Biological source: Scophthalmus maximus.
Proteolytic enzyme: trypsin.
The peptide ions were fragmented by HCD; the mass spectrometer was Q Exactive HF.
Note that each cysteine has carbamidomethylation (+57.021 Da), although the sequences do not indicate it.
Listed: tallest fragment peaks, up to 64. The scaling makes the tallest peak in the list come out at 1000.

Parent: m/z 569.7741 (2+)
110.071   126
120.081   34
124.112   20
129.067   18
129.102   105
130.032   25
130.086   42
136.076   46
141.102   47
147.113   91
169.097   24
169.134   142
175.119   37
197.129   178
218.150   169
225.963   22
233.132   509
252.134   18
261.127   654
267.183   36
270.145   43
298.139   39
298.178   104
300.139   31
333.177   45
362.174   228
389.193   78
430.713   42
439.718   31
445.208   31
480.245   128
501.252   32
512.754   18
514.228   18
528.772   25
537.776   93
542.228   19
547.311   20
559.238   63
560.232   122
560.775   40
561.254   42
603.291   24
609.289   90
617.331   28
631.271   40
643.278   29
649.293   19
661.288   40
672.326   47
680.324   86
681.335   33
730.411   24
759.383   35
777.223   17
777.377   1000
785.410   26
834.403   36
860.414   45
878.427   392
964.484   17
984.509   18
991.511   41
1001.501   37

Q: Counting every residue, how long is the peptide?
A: Its length is 10 residues.

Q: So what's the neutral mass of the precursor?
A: 1137.534 Da [(m/z − 1.00728) × 2].

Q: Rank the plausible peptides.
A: M(ox)LTPAEFDAK, probability 0.99

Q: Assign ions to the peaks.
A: 120.081 is imm(F); 129.102 is y(1)-H2O; 130.086 is y(1)-NH3; 141.102 is internal PA-CO; 147.113 is y(1); 169.097 is internal PA; 197.129 is b(2)-CH4SO; 218.150 is y(2); 233.132 is a(2); 252.134 is internal TPA-H2O; 261.127 is b(2); 270.145 is internal TPA; 298.139 is internal PAE; 298.178 is b(3)-CH4SO; 333.177 is y(3); 362.174 is b(3); 389.193 is y(7)^2; 430.713 is y(8)-H2O^2; 439.718 is y(8)^2; 445.208 is internal PAEF; 480.245 is y(4); 537.776 is prec-CH4SO^2; 560.232 is internal PAEFD; 560.775 is prec-H2O^2; 609.289 is y(5); 631.271 is internal PAEFDA; 680.324 is y(6); 777.377 is y(7); 860.414 is y(8)-H2O; 878.427 is y(8); 991.511 is y(9)